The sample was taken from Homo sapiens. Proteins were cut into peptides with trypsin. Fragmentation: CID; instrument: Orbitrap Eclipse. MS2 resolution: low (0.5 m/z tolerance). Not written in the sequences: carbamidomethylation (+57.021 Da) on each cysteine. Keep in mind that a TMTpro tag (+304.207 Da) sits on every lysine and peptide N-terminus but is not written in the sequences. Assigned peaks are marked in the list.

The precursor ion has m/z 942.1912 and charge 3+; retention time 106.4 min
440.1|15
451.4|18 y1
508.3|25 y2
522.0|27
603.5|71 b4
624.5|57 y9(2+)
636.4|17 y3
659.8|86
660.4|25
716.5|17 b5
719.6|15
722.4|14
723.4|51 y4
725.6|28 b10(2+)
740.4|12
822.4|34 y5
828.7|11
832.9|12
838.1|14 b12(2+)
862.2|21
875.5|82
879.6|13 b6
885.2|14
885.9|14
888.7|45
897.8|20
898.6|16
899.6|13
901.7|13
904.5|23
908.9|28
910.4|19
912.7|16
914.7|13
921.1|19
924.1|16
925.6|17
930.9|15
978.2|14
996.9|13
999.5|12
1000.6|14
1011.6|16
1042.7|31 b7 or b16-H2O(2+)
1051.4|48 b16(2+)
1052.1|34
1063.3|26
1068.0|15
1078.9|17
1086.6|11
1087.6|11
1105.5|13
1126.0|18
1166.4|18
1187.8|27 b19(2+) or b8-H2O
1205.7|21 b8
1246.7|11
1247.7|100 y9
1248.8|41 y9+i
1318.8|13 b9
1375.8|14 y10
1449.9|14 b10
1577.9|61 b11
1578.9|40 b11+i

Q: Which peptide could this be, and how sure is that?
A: GLAGIYYYLMQPSLQVSQGK
Match probability: 99%

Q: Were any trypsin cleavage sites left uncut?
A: Count: 0.